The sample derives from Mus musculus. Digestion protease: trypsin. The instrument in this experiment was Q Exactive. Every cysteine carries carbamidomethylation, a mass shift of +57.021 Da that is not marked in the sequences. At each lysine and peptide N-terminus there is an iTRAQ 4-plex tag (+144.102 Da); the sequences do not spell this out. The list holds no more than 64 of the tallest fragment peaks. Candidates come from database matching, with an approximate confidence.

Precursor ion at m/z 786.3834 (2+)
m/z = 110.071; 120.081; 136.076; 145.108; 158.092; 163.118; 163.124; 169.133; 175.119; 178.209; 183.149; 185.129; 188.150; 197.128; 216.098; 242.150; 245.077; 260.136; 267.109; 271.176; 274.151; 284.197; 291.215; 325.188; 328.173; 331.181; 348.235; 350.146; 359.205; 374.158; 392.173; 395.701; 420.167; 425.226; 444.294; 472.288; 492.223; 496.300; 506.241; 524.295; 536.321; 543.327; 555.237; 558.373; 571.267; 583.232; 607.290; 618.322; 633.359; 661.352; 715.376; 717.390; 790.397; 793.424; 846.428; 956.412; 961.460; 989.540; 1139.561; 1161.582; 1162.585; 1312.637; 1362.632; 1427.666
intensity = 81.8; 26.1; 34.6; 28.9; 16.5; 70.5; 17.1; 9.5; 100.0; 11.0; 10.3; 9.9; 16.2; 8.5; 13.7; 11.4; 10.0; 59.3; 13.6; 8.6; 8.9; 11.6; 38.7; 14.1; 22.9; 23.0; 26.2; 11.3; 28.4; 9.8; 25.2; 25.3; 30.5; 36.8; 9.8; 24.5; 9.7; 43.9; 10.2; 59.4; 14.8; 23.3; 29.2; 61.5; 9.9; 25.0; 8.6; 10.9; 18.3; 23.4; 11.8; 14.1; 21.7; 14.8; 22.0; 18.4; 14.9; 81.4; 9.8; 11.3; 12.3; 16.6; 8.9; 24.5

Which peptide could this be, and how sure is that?
DCYPVQETFIR (99%)

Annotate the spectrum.
120.081 imm F, 136.076 imm Y, 145.108 cleaved tag, 158.092 y1-NH3, 175.119 y1, 260.136 b1, 271.176 y2-NH3, 325.188 internal PVQ, 392.173 a2, 420.167 b2, 536.321 y4, 555.237 a3, 583.232 b3, 793.424 y6, 989.540 y8, 1312.637 y10

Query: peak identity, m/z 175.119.
The peak at m/z 175.119 belongs to y1, i.e. the last residue (R), charge 1+.

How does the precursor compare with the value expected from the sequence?
The deviation from the calculated m/z of 786.3859 is -3.1 ppm.

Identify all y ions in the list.
y1, y4, y6, y8 and y10.

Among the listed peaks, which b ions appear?
b1, b2 and b3.